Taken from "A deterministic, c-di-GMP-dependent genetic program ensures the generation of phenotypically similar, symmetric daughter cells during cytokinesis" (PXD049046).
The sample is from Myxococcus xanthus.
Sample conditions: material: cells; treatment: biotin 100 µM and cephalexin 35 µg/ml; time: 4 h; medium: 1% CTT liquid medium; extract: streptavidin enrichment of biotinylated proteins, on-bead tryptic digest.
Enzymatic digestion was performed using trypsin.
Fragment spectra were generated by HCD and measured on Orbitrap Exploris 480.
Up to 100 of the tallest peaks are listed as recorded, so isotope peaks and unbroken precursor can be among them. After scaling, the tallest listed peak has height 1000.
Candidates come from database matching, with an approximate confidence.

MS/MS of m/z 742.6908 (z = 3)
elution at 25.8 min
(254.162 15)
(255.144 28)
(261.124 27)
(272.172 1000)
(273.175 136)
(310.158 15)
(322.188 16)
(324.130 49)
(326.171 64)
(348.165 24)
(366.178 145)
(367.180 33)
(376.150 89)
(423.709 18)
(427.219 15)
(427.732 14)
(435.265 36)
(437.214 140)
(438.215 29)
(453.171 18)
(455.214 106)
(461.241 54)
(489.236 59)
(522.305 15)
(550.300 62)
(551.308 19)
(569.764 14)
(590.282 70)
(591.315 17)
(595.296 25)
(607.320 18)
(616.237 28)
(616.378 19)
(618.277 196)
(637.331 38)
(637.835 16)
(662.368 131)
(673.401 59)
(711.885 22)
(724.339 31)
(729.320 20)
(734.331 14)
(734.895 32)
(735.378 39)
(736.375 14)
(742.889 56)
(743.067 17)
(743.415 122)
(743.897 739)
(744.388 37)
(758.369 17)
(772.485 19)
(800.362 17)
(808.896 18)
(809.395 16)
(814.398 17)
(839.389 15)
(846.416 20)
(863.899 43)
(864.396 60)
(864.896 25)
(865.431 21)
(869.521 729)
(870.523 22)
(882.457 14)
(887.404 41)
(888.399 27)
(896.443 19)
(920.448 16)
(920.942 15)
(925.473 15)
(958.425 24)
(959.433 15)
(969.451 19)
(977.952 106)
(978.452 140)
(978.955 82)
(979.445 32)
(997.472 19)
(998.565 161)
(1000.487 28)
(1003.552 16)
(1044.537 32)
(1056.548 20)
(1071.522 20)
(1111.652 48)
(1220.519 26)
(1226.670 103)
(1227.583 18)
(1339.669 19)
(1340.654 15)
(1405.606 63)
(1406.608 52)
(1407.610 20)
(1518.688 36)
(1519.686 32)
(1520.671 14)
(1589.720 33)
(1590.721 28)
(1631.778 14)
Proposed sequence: DLHALGQFDGTALYEHADPR
Match probability: 99%
Modifications: none | Calculated mass: 2225.0501 Da | Error: +0.2 ppm | Explained intensity: 38% | Cleavages seen: 14 of 19 | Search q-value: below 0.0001 | Protein's organism: Myxococcus xanthus | Order not fixed by the main ion series: D1-H3, G10-T11, H16-A17, P19-R20
Interpreted peaks: y2 272.172, y5 595.296, y6 724.339, y7 887.404, y8 1000.487, y9 1071.522, b3 366.178, b4 437.214, b5 550.300, b6 607.320, b7 735.378, b8 882.457, b9 997.472, b13 1339.669, b15 1631.778, b17^2 920.448, b18^2 977.952, y2-18 254.162, y2-17 255.144, b3-18 348.165, b8-17 865.431, b11-17^2 569.764, b18-17^2 969.451, a5 522.305, int. LHA 322.188, int. HAD 324.130, int. EHAD 453.171, y2+i 273.175, b3+i 367.180, b4+i 438.215, b5+i 551.308, b7+i 736.375, y7+i 888.399, b17^2+i 920.942, b18^2+i 978.452, b18^2+2i 978.955